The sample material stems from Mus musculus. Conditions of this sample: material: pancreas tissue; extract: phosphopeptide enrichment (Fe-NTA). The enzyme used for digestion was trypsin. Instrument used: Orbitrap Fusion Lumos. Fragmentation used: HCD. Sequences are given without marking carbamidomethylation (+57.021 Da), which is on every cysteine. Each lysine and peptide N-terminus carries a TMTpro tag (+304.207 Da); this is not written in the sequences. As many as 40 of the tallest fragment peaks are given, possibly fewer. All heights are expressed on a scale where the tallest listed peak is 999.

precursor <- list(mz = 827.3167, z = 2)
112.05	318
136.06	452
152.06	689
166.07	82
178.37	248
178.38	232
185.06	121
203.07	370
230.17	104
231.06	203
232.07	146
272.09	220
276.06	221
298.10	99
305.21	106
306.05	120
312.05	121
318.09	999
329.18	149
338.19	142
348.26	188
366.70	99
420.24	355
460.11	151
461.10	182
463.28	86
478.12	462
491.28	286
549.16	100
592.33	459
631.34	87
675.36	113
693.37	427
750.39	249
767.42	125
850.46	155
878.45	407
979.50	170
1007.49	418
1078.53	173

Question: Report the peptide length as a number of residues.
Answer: The peptide is 12 residues long.

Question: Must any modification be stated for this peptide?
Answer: Yes, the following: phosphorylation on S11.

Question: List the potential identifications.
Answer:
#1 DATTGQEACDS(ph)D	99%

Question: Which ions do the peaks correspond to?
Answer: 420.24 [b1], 491.28 [b2], 592.33 [b3], 693.37 [b4], 750.39 [b5], 878.45 [b6], 1007.49 [b7], 1078.53 [b8], 203.07 [y2-H3PO4], 318.09 [y3-H3PO4], 478.12 [y4-H3PO4], 549.16 [y5-H3PO4], 675.36 [b4-H2O], 463.28 [a2], 850.46 [a6], 979.50 [a7], 232.07 [internal AC], 276.06 [internal CD], 305.21 [tag ion]

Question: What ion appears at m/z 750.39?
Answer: Peak m/z 750.39 -> b5: the first 5 residues (DATTG), charge 1+.

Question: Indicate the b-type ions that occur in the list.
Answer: b1, b2, b3, b4, b5, b6, b7 and b8.